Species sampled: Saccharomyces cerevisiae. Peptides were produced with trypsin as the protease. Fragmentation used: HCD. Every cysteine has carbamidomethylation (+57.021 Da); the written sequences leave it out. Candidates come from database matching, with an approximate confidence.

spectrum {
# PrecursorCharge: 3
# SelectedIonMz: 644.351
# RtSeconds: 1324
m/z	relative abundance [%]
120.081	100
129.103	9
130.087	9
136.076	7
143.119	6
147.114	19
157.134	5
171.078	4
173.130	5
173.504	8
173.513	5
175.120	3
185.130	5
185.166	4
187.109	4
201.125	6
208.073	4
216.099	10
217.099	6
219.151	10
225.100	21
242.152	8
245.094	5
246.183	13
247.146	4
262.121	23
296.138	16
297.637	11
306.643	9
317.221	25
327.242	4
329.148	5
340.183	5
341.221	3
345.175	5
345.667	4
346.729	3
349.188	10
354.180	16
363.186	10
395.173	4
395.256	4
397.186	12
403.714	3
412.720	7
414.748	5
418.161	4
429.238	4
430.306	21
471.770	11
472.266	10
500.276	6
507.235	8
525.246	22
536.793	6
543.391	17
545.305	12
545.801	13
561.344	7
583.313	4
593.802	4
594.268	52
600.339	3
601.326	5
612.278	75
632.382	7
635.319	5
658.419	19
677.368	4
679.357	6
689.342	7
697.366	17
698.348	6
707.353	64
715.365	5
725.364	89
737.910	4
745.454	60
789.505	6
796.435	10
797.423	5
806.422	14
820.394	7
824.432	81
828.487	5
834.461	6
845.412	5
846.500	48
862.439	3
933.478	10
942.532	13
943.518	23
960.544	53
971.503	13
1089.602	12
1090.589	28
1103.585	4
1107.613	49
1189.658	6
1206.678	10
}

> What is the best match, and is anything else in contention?
SHATQSLVFNTSDILAVK [99%]

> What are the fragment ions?
120.081 is imm. F, 129.103 is y1-18, 130.087 is y1-17, 147.114 is y1, 157.134 is internal-LA-28, 173.130 is internal-SL-28, 185.130 is internal-LA, 201.125 is internal-SL, 216.099 is internal-QS, 219.151 is internal-VF-28, 225.100 is b2, 246.183 is y2, 247.146 is internal-VF, 262.121 is internal-FN, 296.138 is b3, 297.637 is b6-18(2+), 306.643 is b6(2+), 317.221 is y3, 354.180 is b7-18(2+), 363.186 is b7(2+), 397.186 is b4, 403.714 is b8-18(2+), 412.720 is b8(2+), 414.748 is y8-18(2+), 418.161 is internal-NTSD, 429.238 is internal-SDIL, 430.306 is y4, 471.770 is y9-18(2+), 472.266 is y9-17(2+), 507.235 is b5-18, 525.246 is b5, 543.391 is y5, 545.305 is y10-18(2+), 545.801 is y10-17(2+), 593.802 is b11(2+), 594.268 is b6-18, 612.278 is b6, 658.419 is y6, 697.366 is a7, 707.353 is b7-18, 725.364 is b7, 745.454 is y7, 796.435 is a8, 806.422 is b8-18, 824.432 is b8, 828.487 is y8-18, 846.500 is y8, 942.532 is y9-18, 943.518 is y9-17, 960.544 is y9, 971.503 is b9, 1089.602 is y10-18, 1090.589 is y10-17, 1107.613 is y10, 1189.658 is y11-17, 1206.678 is y11

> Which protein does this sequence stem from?
ATP-dependent 6-phosphofructokinase subunit beta (PFK2, P16862), residues 89 to 106.

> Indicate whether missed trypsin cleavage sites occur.
None were missed.